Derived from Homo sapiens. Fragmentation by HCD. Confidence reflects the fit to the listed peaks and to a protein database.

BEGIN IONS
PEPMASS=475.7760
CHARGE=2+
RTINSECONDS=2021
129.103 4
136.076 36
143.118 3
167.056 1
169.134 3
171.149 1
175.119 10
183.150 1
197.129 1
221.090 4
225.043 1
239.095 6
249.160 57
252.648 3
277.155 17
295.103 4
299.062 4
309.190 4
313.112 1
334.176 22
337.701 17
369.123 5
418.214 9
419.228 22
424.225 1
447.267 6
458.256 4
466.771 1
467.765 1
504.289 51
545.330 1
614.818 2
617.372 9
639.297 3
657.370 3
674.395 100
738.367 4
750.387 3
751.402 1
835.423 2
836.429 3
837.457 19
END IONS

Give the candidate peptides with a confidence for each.
#1 LYGLGGSKR (0.99)

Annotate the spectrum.
674.40 y7, 249.16 a2, 136.08 Y immonium, 334.18 b3, 419.23 y8^2, 837.46 y8, 277.16 b2, 337.70 y7^2, 175.12 y1, 617.37 y6, 309.19 y6^2, 252.65 y5^2, 657.37 y7-NH3, 466.77 p-H2O^2

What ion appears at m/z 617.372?
The peak at m/z 617.372 is assigned to y6, which represents the last 6 residues (LGGSKR), charge 1+.